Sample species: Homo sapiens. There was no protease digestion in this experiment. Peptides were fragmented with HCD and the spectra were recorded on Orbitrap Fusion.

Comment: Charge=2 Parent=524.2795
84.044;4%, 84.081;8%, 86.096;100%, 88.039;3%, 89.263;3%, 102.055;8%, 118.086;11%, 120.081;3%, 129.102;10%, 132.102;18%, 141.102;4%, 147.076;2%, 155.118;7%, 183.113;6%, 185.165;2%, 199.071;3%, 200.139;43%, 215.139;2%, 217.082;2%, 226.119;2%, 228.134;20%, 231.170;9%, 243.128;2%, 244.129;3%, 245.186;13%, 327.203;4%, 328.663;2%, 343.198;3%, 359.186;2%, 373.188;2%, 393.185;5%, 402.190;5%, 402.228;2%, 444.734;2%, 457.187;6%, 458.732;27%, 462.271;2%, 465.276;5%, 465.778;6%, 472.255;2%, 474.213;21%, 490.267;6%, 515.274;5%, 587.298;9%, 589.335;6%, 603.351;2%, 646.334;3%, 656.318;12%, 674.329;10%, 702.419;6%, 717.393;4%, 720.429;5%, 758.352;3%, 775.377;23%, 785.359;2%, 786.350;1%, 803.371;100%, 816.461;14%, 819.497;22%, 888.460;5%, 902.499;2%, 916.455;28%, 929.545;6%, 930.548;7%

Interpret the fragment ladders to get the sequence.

The neutral mass calculated from the precursor m/z 524.2795 and charge 2+ is 1046.544 Da.

b ladder (N-terminus first), start = proton (1.007):
b(n) 359.186: +358.179 = a gap of unknown composition
b(n) 474.213: +115.027 = D
b(n) 587.298: +113.085 = L/I
b(n) 674.329: +87.031 = S
b(n) 803.371: +129.042 = E
b(n) 916.455: +113.084 = L/I
The gap from the last b ion to the whole peptide (MH+, less water) is 113.09, which corresponds to L/I

The steps fix [gap 358.179]DLSELL, where a mass stands for residues that they leave open. Leu and Ile weigh the same, so both are written L.

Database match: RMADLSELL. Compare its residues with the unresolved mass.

The gap of 358.179 is RMA, calculated 358.179.
The peptide's calculated mass is 1046.543 Da.

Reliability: 0.99
Annotated peaks: 132.102: y1, 245.186: y2, 359.186: b3, 474.213: b4, 587.298: b5, 674.329: b6, 803.371: b7, 402.190: b7++, 916.455: b8, 458.732: b8++, 457.187: b4-NH3, 656.318: b6-H2O, 328.663: b6-H2O++, 785.359: b7-H2O, 786.350: b7-NH3, 393.185: b7-H2O++, 646.334: a6, 775.377: a7, 888.460: a8, 515.274: prec-H2O++, 199.071: SE-H2O internal, 217.082: SE internal, 84.044: imm E-H2O, 86.096: imm L/I, 88.039: imm D, 102.055: imm E